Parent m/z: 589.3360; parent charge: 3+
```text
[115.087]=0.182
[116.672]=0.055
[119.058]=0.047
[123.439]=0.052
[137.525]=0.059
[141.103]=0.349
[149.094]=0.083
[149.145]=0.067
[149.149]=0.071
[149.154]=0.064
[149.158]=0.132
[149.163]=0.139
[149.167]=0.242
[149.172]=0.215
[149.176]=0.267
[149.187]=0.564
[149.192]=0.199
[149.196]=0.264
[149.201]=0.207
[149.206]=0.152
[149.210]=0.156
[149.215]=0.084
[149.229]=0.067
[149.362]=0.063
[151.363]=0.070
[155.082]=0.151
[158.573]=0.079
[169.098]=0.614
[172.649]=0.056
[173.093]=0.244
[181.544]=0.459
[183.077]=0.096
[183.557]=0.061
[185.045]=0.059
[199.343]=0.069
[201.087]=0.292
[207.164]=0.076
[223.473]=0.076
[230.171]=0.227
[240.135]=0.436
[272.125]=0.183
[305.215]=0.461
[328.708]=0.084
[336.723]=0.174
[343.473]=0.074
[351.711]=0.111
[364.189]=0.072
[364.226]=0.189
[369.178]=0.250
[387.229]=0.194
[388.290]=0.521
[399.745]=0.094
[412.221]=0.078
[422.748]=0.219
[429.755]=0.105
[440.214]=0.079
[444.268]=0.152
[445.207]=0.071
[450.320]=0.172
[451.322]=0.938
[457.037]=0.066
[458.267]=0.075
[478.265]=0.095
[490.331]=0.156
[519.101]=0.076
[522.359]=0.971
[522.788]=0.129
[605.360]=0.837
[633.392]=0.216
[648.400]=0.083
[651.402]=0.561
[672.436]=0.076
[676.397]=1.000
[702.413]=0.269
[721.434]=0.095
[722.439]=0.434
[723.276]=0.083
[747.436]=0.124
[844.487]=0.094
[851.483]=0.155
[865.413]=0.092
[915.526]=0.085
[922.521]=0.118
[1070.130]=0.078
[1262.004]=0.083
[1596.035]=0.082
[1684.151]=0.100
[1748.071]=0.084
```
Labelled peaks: y1 451.322; y2 522.359; y3 651.402; y4 722.439; y5 851.483; y6 922.521; b2 490.331; b3 605.360; b4 676.397; b5++ 387.229; b6 844.487; b6++ 422.748; b7 915.526; b7++ 458.267; b8++ 522.788; y3-H2O 633.392; a4 648.400; int(APA) 240.135; int(AAE) 272.125; int(PAAE) 369.178; int(PAAEA) 440.214; intact tag 305.215
Proposed sequence: K(tmtpro)GDAPAAEAEAK(tmtpro)
Confidence: 0.98
PTMs: a TMTpro tag on K1 and a TMTpro tag on K12
Formula: C64[13C]14H130N16[15N]4O25
Monoisotopic mass: 1764.9867 Da
Precursor mass error: -0.3 ppm
Share of listed intensity explained: 44%
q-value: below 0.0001
Protein match: Neuromodulin (Gap43, P06837)
Residues: 56-67
Taxon: Mus musculus
Residues the ladder does not order: K1-G2

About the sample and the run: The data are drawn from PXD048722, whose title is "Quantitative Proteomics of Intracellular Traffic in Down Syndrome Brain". Source organism: Mus musculus. The sample: strain: Ts65Dn x B6C3F1 offspring; material: cerebral cortex synaptic fraction; extract: Triton-insoluble synaptic fraction. The proteins had been digested by trypsin. The instrument in this experiment was Orbitrap Fusion.